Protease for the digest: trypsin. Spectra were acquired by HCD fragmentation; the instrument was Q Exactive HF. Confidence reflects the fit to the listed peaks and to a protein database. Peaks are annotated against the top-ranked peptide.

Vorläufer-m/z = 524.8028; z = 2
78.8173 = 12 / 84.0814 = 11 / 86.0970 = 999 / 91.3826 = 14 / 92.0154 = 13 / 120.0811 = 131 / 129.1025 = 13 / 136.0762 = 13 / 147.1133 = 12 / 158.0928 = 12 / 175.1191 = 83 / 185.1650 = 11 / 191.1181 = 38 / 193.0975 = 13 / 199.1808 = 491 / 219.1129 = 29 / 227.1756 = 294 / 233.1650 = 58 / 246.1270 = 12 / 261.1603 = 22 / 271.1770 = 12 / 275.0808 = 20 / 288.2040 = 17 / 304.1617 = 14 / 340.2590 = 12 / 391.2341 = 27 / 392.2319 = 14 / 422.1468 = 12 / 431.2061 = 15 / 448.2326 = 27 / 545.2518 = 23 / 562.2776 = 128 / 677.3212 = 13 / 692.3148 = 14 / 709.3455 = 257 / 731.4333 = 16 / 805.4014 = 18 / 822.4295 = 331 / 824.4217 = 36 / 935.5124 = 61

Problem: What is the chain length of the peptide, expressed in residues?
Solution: Residues: 8.

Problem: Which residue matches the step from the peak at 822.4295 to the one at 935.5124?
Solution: The observed gap, 113.0829, agrees with the residue mass of leucine or isoleucine (L/I), 113.0841.

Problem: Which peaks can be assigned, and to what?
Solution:
- 175.1191: y1
- 288.2040: y2
- 448.2326: y3
- 562.2776: y4
- 709.3455: y5
- 822.4295: y6
- 935.5124: y7
- 227.1756: b2
- 340.2590: b3
- 158.0928: y1-NH3
- 271.1770: y2-NH3
- 431.2061: y3-NH3
- 545.2518: y4-NH3
- 692.3148: y5-NH3
- 805.4014: y6-NH3
- 199.1808: a2
- 233.1650: internal LF-CO
- 261.1603: internal LF
- 275.0808: internal NC(+57.02)
- 422.1468: internal FNC(+57.02)
- 86.0970: imm(L/I)
- 120.0811: imm(F)

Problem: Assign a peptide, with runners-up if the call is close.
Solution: ILLFNC(+57.02)LR - 99%

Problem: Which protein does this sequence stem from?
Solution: Sushi domain-containing protein (CD55, A0A8D1VVP0), residues 703 to 710.

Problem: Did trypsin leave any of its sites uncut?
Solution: None.